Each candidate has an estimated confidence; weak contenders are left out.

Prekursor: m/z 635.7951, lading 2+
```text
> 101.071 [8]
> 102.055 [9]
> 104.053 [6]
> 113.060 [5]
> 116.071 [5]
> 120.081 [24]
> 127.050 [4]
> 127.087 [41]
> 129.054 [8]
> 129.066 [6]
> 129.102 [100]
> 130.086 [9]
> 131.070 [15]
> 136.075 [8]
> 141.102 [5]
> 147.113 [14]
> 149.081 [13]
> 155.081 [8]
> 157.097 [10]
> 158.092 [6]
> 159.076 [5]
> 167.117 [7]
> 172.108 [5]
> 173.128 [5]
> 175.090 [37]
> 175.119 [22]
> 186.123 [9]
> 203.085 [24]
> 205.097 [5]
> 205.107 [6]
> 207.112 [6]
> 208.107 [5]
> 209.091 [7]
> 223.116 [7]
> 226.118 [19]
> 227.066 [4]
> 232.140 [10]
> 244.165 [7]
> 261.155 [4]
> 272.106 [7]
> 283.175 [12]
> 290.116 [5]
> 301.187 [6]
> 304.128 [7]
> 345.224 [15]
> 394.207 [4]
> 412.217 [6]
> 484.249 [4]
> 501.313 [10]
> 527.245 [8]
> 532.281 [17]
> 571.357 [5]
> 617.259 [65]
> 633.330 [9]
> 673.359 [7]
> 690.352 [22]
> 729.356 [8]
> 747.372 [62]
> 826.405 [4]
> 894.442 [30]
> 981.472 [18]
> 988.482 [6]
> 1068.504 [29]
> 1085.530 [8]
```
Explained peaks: 175.119 = y(1) +R, 532.281 = y(6), 633.330 = y(7) +T, 690.352 = y(8) +G, 747.372 = y(9) +G, 894.442 = y(10) +F, 981.472 = y(11) +S, 1068.504 = y(12) +S, 203.085 = b(2) +AM, 290.116 = b(3) +S, 158.092 = y(1)-NH3, 729.356 = y(9)-H2O, 272.106 = b(3)-H2O, 175.090 = a(2), 104.053 = imm M, 120.081 = imm F
Sequence: AMSSFGGTGGGSVR [0.99]
PTMs: none
Chemical formula: C51H83N17O19S
Calculated monoisotopic mass: 1269.5772 Da
Share of listed intensity explained: 37%
Cleavages seen: 8 of 13
Termini: one end was not made by the enzyme
Order taken from the database: A1-M2, G9-V13

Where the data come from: Origin (species): Mus musculus. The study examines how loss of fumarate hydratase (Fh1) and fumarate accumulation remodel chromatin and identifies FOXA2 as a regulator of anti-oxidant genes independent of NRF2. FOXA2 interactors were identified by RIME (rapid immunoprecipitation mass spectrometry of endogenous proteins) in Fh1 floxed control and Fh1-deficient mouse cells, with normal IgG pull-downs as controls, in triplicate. Sample details: strain: Fh1-/- clone 1 cell line; material: cells; genotype: Fh1 knockout; time: 48 hours culture; extract: RIME immunoprecipitation, on-bead tryptic digest. Digestion: trypsin. The instrument in this experiment was Q Exactive HF; ions were fragmented by HCD.